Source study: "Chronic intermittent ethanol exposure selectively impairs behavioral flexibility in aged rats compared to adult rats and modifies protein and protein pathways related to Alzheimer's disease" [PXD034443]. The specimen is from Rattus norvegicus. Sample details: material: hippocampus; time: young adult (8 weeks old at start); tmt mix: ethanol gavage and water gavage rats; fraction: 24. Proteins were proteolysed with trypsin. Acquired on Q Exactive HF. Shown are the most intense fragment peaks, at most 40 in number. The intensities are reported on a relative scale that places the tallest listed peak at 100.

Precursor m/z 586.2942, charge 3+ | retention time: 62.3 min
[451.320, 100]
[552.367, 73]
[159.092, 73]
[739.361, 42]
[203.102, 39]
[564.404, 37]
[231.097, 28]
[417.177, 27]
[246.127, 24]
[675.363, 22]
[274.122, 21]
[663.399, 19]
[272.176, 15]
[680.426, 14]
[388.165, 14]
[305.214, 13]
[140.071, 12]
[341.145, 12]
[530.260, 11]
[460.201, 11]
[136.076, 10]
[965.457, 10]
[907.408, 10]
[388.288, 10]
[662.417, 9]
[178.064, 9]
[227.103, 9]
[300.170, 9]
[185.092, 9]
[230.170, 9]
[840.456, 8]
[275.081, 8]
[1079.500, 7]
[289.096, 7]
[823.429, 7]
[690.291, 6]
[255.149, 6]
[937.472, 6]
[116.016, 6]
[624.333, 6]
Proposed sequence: TEWLC[Carbamidomethyl]LNC[Carbamidomethyl]QTK[TMTpro]
Chance of being right: 0.99
Mods: carbamidomethylation on C5, carbamidomethylation on C8 and a TMTpro tag on K11
Molecular formula: C69[13C]7H122N18[15N]2O23S2
Calculated mass: 1755.8609 Da
Precursor mass error: -0.1 ppm
Intensity explained: 70%
Cleavages seen: 8 of 10
From protein: Protein bassoon (Bsn, O88778)
Location: 505-515
Protein's organism: Rattus norvegicus
Order taken from the database: T1-E2, L6-N7
Peak labels:
159.092 Imm-W
203.102 a2
231.097 b2
246.127 internal LC[Carbamidomethyl]-CO
272.176 internal WL-CO
274.122 internal LC[Carbamidomethyl]
275.081 internal NC[Carbamidomethyl]
289.096 internal C[Carbamidomethyl]Q
300.170 internal WL
305.214 whole tag
388.165 internal C[Carbamidomethyl]LN
417.177 b3
451.320 y1
460.201 internal WLC[Carbamidomethyl]
530.260 b4
552.367 y2
662.417 y3-H2O
663.399 y3-NH3
680.426 y3
690.291 b5
823.429 y4-NH3
840.456 y4
937.472 y5-NH3